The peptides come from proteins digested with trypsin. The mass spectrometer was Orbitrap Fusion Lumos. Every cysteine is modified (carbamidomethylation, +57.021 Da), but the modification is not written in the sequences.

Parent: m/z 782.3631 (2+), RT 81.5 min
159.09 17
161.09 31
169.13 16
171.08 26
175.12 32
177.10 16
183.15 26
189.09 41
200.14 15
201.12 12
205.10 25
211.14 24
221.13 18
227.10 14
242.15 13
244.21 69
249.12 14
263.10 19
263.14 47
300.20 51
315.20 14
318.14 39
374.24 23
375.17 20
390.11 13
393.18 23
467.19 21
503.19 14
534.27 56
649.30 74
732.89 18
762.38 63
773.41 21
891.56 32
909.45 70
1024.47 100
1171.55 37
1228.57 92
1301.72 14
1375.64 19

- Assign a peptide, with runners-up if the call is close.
  STFGFDFLDCNIK
Conf.: confident
Other possibilities: -

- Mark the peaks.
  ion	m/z
a2	161.09
b2-H2O	171.08
FG-CO internal	177.10
b2	189.09
FG internal	205.10
TF-CO internal	221.13
TF internal	249.12
FD internal	263.10
b3-H2O	318.14
y3	374.24
b4-H2O	375.17
DCN internal	390.11
b4	393.18
FGFD internal	467.19
LDCN internal	503.19
y4	534.27
y5	649.30
y6	762.38
y7	909.45
y8	1024.47
y9	1171.55
y10	1228.57
y11	1375.64

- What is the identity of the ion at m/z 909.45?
  Ion y7 is the peak at m/z 909.45: the last 7 residues (FLDCNIK), charge 1+.